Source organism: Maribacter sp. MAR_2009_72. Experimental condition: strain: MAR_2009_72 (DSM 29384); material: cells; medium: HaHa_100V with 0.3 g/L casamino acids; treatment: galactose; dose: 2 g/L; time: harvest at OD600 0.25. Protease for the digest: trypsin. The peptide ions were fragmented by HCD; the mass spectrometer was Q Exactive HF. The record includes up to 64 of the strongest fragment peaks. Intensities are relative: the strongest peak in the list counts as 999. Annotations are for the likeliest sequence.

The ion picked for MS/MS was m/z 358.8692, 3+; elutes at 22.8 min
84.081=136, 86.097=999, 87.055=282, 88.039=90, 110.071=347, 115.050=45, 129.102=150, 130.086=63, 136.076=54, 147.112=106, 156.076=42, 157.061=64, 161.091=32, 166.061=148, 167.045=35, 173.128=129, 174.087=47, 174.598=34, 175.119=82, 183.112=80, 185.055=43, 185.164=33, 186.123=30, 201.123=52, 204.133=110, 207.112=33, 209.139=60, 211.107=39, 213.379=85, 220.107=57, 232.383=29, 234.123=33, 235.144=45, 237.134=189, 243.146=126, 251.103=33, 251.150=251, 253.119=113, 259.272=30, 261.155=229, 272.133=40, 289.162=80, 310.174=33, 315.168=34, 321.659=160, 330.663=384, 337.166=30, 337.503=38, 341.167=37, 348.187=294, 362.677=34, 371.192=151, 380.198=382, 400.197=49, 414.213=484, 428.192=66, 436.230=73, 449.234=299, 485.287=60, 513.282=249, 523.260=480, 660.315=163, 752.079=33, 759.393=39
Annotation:
- K-NH3 immonium, 84.081
- L/I immonium, 86.097
- GG-CO internal, 87.055
- H immonium, 110.071
- GG internal, 115.050
- y_1-H2O, 129.102
- y_1-NH3, 130.086
- Y immonium, 136.076
- y_1, 147.112
- y_4++, 174.598
- y_2-H2O, 186.123
- y_2, 204.133
- y_3-H2O, 243.146
- b_2, 251.150
- y_3, 261.155
- y_4, 348.187
- HYV internal, 400.197
- b_3, 414.213
- y_5, 449.234
- a_4, 485.287
- b_4, 513.282
ID: IHYVITSGGK
Match probability: 0.99
Modifications: none
Precursor mass error: -1.1 ppm
Intensity explained: 53%
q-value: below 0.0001
Order taken from the database: I1-H2
Probable co-eluting peptide: NSIVHSFNR, charge 3, m/z 358.52; its peaks: y_1 175.119, y_2 289.162, b_3 315.168, y_3 436.230, y_4 523.260, y_5 660.315, y_6 759.393